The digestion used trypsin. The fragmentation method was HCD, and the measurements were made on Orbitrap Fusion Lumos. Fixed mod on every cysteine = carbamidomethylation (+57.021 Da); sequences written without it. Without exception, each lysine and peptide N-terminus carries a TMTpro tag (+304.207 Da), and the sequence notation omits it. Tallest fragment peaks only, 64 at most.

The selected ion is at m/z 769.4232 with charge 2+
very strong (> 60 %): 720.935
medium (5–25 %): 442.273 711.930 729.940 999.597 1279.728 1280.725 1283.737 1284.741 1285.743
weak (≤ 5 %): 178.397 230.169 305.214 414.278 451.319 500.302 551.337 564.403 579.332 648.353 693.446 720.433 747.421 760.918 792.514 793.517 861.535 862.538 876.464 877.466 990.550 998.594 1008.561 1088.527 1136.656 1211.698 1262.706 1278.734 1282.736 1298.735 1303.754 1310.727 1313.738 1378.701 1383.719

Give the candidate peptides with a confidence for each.
HHS[+79.9663]VEIK (prob. 0.99)

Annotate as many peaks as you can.
451.319: y1, 564.403: y2, 693.446: y3, 792.514: y4, 442.273: b1, 579.332: b2, 861.535: y5-H3PO4, 998.594: y6-H3PO4, 648.353: b3-H3PO4, 747.421: b4-H3PO4, 876.464: b5-H3PO4, 414.278: a1, 551.337: a2, 720.433: parent-H3PO4++, 305.214: tag ion

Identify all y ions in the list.
y1, y2, y3 and y4.

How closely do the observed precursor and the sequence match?
Since the calculated m/z is 769.4228, the error works out to +0.5 ppm.